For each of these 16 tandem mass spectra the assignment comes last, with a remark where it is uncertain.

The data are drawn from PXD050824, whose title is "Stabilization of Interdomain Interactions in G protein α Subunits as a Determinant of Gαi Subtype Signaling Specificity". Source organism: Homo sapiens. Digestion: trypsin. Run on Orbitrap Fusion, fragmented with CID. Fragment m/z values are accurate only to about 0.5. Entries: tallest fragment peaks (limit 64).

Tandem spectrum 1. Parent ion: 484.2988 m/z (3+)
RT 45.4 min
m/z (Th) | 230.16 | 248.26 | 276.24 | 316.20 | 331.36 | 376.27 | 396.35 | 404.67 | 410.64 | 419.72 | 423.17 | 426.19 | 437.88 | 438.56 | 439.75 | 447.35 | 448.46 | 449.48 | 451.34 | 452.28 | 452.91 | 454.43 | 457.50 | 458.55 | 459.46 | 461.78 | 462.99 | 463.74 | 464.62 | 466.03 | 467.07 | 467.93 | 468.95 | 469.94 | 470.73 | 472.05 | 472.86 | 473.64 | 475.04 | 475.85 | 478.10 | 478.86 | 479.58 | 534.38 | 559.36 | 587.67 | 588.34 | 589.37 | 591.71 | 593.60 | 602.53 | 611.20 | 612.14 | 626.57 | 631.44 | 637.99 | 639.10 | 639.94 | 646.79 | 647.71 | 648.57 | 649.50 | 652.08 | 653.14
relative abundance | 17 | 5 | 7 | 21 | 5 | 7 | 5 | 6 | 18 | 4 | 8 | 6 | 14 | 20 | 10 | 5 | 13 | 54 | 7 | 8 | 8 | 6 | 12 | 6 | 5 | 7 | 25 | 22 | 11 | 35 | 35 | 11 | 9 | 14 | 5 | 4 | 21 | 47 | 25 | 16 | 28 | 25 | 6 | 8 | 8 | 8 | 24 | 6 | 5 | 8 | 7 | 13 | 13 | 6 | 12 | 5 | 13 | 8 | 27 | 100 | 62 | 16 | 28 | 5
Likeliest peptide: not identified

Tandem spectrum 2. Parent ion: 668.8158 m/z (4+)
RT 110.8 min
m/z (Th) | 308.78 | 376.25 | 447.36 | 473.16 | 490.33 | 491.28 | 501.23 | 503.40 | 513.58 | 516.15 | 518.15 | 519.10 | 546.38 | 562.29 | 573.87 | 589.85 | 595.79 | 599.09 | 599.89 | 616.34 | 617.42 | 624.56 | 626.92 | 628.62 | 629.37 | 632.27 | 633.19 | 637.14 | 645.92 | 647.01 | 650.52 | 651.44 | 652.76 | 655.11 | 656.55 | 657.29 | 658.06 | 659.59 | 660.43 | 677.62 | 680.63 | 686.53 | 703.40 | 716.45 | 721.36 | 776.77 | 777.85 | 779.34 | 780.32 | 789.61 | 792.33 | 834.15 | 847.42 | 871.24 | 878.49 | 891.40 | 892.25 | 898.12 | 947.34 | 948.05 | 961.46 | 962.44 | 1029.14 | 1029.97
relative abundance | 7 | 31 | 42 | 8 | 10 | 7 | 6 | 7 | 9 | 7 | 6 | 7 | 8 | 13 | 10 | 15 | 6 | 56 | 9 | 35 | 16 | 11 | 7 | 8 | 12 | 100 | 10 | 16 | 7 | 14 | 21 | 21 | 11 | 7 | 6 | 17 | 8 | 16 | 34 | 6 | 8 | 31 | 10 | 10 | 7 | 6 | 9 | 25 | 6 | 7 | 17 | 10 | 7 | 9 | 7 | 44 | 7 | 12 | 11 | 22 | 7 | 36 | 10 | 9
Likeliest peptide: (tmt)-TREEEC(cam)HFYAGGQVYPGEASR
Conf.: 0.80
Peak annotations:
519.10 y5
779.34 y7
878.49 y8
776.77 b10++
834.15 b12++
898.12 b13++
599.09 b13+++
947.34 b14++
632.27 b14+++
501.23 y5-H2O
616.34 y6 or b3
686.53 y18+++ or b15+++
1029.14 y18++ or b15++
780.32 y7 13C

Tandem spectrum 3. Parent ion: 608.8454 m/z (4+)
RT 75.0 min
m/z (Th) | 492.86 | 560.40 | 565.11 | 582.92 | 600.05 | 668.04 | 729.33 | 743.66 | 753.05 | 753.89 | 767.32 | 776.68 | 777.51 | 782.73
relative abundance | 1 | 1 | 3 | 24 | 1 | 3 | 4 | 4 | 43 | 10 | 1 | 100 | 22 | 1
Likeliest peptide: not identified

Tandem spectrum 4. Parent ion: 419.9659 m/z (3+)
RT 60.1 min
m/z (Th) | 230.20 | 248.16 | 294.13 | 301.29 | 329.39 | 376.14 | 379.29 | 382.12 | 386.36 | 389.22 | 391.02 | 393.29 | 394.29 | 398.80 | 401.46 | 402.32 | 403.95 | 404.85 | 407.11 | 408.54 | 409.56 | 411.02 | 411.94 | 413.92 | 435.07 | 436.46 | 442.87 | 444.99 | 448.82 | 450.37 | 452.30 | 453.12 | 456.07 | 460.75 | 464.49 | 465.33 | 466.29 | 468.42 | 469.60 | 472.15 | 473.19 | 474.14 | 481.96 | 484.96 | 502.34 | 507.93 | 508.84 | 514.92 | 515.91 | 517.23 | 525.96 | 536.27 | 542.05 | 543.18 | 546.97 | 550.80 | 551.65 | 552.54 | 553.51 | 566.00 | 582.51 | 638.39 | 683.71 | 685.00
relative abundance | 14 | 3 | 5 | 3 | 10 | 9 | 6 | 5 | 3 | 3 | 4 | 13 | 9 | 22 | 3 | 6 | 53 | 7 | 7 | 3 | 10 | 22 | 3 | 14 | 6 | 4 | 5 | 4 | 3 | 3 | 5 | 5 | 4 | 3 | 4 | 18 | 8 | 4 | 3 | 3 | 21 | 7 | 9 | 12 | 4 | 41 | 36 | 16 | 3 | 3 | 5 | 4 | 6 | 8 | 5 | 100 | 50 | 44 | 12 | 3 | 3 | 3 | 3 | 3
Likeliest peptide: not identified

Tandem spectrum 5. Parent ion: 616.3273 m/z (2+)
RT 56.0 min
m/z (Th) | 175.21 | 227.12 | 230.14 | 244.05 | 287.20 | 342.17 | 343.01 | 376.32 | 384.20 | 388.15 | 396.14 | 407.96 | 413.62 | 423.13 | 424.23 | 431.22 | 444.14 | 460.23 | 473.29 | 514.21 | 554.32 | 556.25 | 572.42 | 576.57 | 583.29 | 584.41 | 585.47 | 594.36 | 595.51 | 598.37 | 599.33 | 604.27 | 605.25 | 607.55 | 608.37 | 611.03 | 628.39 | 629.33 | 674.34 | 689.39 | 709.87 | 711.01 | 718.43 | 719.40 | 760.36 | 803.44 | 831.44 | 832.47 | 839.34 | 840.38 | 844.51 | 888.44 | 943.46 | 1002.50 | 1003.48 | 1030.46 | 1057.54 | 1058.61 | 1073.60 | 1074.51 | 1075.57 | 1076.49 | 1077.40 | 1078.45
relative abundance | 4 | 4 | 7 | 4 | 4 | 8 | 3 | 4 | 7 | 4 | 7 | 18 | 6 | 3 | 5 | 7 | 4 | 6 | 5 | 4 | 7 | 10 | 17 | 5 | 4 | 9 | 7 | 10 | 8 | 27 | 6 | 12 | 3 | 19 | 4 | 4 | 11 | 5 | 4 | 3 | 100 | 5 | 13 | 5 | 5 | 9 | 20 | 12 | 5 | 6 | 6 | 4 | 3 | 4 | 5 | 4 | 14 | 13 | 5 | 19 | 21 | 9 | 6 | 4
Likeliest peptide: (tmt)-GTSENLPER
Conf.: 0.70
Peak annotations:
175.21 y1
514.21 y4
628.39 y5
844.51 y7
473.29 y8++
287.20 b1
388.15 b2
604.27 b4
718.43 b5
831.44 b6
1057.54 b8
384.20 y3-NH3
803.44 a6
607.55 p-H2O++
605.25 b4 13C
629.33 y5 13C
719.40 b5 13C
832.47 b6 13C

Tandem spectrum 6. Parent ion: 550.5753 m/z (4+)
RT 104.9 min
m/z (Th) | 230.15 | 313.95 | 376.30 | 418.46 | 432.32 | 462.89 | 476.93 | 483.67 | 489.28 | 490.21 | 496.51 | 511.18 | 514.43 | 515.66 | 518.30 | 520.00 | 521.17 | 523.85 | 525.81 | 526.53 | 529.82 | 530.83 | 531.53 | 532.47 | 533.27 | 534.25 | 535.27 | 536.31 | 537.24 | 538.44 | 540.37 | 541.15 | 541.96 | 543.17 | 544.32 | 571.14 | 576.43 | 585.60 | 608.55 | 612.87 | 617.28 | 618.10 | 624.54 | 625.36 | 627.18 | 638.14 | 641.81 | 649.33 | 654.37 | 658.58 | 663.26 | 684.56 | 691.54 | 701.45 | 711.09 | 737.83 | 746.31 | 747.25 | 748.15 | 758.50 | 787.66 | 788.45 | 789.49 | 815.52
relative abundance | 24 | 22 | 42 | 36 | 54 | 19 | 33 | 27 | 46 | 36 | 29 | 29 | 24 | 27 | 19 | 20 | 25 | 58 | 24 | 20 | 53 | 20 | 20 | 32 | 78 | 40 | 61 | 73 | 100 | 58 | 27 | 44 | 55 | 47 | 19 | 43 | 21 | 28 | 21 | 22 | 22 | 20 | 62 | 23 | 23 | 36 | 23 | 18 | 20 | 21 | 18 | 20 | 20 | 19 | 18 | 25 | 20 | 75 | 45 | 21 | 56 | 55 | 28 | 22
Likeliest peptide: (tmt)-LAQC(cam)LHPALPSGVHLK(tmt)
Conf.: 0.60
Peak annotations:
376.30 y1
489.28 y2
540.37 y8++
624.54 y10++
815.52 b5
476.93 b6++
617.28 b9++
737.83 b12++
787.66 b13++
571.14 b14+++

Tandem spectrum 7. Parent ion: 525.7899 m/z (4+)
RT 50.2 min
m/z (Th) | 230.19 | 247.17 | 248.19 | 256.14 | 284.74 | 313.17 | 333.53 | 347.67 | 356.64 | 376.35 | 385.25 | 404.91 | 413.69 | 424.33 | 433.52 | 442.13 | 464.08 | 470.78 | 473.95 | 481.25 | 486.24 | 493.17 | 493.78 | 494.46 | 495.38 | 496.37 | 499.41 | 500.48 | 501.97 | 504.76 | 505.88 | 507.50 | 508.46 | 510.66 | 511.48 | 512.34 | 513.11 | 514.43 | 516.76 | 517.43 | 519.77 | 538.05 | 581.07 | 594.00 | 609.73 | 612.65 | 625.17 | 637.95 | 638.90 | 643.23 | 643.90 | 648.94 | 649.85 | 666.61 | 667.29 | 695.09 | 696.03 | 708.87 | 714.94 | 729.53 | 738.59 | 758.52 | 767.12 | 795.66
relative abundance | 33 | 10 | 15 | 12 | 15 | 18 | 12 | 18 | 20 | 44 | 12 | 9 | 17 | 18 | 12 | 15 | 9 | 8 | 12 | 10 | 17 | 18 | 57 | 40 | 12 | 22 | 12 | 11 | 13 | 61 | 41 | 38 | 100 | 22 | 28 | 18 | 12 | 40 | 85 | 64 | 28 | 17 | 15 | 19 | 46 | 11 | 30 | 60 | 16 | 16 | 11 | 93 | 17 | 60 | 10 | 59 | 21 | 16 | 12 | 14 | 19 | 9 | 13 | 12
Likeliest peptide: no confident match

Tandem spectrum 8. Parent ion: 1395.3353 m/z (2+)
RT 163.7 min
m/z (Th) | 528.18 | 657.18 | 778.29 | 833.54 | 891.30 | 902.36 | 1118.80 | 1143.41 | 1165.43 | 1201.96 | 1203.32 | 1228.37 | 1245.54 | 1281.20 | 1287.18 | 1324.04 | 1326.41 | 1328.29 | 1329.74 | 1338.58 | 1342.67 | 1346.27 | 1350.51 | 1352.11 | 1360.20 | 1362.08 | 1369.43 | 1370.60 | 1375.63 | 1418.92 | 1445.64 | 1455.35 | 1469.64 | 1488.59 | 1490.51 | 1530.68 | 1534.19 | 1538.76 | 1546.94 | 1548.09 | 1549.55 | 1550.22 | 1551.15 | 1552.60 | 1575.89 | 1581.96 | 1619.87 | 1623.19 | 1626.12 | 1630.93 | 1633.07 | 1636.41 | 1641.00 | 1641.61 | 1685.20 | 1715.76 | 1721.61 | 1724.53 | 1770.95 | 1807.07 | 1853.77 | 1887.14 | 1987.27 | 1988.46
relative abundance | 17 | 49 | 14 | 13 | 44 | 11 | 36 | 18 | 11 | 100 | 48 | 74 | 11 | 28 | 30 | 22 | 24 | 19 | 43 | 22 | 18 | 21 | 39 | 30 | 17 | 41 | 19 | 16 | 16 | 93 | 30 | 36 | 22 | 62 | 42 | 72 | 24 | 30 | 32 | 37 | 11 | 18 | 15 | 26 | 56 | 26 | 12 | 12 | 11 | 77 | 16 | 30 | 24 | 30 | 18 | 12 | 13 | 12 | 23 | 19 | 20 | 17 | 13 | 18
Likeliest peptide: unknown

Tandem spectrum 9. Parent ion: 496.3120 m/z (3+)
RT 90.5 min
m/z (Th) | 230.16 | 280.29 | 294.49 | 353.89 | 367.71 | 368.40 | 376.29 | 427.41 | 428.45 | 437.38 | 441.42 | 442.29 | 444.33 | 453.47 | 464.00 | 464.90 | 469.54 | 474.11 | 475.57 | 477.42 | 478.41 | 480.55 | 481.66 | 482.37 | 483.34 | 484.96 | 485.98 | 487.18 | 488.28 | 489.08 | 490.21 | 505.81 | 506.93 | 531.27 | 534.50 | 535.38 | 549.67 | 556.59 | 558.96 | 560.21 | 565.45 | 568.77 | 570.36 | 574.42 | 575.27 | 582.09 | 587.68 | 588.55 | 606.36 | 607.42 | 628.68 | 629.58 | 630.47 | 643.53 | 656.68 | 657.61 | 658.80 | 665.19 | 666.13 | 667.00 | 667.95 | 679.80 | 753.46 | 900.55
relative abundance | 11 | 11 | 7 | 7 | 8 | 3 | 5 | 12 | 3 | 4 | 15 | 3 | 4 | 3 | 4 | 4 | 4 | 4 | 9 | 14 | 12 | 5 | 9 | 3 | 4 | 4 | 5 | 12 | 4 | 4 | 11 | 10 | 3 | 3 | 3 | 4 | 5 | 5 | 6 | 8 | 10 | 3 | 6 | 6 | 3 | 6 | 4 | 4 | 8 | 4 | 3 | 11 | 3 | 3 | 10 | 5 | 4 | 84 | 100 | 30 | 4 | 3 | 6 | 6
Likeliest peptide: unidentified

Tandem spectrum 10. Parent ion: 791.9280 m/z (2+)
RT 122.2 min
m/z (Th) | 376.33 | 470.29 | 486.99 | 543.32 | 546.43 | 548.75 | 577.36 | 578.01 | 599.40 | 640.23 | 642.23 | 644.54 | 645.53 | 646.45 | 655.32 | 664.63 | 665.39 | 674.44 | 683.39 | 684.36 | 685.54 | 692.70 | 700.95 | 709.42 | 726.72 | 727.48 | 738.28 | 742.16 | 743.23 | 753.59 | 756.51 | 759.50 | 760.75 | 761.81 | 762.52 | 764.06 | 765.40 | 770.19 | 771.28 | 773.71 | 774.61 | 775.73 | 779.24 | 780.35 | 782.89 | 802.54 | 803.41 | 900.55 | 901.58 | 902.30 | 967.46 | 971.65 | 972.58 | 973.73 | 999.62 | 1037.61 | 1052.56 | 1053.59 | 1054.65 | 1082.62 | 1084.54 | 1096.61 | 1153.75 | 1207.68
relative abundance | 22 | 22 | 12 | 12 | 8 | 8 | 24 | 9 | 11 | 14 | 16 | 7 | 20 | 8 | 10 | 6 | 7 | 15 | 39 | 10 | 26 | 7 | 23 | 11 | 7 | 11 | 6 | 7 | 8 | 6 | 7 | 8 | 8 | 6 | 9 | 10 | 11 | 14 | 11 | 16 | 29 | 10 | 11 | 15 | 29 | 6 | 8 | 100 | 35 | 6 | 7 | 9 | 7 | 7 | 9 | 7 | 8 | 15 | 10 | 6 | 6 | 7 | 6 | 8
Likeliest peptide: (ac)-SSTRSQNPHGLK(tmt)
Conf.: 0.70
Peak annotations:
376.33 y1
546.43 y3
683.39 y4
780.35 y5
727.48 y11++
803.41 b7
900.55 b8
1037.61 b9
1207.68 b11
665.39 y4-H2O
762.52 y5-H2O
543.32 b5-H2O
782.89 p-H2O++
684.36 y4 13C
901.58 b8 13C

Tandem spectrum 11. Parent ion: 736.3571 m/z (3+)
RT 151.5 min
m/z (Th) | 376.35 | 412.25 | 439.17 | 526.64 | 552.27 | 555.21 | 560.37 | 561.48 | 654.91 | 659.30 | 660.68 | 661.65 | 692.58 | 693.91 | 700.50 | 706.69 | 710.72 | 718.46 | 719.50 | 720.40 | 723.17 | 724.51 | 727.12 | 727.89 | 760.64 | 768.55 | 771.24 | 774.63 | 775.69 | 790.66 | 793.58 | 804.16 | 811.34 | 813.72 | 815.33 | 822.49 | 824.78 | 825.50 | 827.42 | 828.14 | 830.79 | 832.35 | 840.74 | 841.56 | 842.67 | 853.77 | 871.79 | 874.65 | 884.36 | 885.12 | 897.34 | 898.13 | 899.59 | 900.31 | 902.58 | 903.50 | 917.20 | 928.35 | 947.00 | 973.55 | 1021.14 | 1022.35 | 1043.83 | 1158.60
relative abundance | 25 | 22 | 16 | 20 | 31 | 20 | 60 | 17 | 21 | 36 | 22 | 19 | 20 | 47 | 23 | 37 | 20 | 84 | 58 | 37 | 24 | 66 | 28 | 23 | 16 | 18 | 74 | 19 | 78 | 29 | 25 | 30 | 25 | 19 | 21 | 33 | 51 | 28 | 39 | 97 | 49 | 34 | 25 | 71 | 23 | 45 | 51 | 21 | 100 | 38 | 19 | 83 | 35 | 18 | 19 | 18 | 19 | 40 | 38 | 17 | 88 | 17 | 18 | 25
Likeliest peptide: unidentified

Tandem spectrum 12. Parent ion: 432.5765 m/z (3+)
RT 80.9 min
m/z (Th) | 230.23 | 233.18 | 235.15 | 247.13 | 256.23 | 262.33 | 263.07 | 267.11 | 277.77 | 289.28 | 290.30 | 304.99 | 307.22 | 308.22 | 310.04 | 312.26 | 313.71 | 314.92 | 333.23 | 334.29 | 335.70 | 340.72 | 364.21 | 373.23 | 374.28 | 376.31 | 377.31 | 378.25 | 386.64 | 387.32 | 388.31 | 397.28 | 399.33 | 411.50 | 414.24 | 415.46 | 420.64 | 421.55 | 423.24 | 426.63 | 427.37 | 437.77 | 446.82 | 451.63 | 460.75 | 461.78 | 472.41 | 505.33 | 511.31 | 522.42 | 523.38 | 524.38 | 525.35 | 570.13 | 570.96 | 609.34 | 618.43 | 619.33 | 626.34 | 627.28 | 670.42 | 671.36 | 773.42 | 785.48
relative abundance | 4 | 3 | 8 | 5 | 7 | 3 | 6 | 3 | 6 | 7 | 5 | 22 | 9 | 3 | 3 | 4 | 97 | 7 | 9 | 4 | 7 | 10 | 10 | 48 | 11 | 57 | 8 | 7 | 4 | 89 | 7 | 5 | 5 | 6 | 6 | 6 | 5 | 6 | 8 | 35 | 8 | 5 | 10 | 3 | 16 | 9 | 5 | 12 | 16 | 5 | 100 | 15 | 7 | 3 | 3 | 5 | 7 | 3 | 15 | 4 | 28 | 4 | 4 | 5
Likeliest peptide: none found

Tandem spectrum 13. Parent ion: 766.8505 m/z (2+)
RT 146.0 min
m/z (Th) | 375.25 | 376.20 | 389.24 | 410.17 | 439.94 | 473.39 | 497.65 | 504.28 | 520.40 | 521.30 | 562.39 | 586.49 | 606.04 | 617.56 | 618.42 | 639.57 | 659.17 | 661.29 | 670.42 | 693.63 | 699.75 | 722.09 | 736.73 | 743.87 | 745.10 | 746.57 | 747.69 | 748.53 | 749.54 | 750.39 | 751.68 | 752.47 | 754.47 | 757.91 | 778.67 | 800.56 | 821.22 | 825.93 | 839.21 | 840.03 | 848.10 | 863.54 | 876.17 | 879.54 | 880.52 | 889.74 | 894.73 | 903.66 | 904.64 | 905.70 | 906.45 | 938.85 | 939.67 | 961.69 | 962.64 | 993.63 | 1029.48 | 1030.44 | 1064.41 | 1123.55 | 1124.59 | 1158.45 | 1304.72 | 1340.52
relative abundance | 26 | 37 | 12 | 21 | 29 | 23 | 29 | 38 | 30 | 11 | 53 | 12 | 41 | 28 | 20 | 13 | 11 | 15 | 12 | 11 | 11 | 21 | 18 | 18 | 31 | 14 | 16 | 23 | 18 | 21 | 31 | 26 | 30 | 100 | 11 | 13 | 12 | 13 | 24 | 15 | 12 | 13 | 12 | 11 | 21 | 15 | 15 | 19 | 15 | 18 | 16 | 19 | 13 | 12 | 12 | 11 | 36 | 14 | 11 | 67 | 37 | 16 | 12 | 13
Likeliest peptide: no peptide assigned

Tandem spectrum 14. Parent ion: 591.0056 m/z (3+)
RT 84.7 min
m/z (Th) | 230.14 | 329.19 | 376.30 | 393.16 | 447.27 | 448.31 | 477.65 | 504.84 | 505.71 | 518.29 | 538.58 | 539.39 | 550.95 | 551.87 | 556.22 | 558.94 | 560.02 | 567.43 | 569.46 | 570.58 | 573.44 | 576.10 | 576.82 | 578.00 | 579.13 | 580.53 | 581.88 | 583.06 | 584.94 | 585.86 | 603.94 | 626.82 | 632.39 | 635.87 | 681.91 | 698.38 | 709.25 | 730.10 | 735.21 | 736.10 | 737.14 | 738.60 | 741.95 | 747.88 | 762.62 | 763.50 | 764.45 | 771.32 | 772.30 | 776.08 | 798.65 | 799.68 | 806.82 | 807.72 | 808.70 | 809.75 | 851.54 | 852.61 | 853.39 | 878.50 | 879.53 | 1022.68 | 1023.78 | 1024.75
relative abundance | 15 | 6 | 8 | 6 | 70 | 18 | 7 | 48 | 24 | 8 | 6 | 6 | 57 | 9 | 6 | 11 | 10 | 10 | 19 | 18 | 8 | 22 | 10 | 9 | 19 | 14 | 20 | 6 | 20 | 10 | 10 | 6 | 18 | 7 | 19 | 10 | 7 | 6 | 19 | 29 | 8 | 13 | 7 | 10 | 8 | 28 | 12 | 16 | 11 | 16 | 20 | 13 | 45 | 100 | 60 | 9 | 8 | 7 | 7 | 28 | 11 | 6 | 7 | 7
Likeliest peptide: none found

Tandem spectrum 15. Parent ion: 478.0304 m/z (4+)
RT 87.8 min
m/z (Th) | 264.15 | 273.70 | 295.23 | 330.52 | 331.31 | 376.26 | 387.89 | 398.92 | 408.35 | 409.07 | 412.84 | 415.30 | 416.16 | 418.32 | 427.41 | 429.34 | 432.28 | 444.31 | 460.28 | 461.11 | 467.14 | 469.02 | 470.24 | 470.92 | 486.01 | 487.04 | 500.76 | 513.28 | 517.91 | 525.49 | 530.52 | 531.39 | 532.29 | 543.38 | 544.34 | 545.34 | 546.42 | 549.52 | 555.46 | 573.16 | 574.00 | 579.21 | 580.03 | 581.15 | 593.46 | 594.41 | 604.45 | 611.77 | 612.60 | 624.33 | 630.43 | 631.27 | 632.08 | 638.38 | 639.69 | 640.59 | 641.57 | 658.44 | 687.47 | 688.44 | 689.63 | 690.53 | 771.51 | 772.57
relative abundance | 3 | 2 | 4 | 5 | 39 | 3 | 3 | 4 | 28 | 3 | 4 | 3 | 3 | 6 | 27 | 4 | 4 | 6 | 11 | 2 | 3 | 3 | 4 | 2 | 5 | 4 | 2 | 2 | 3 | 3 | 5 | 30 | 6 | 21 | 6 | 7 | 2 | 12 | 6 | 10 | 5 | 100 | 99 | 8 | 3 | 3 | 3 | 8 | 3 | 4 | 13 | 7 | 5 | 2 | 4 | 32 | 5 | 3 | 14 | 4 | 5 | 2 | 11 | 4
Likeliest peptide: not identified

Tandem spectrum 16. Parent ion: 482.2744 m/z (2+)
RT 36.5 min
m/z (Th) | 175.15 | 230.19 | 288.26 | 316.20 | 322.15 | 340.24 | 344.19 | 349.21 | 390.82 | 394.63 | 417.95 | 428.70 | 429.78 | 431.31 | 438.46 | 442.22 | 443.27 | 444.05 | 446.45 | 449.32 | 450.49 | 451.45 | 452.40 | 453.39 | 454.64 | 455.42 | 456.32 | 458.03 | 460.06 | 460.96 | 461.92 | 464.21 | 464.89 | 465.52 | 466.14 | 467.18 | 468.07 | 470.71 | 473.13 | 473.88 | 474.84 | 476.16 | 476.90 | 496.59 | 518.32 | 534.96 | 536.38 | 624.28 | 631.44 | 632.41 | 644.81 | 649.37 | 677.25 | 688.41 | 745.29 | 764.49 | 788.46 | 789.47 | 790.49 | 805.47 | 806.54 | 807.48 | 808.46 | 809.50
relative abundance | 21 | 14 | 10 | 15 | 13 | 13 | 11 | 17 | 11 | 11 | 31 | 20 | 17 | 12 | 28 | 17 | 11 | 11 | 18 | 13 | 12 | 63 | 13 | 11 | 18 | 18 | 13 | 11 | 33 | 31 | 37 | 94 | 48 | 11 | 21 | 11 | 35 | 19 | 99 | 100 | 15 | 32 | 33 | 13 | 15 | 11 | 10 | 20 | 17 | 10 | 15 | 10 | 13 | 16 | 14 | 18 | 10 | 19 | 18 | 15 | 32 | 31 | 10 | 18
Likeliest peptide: (tmt)-NSSLGTR
Conf.: 0.65
Peak annotations:
175.15 y1
446.45 y4
344.19 b1
431.31 b2
518.32 b3
631.44 b4
688.41 b5
789.47 b6
316.20 a1 or y3-NH3
473.13 p-H2O++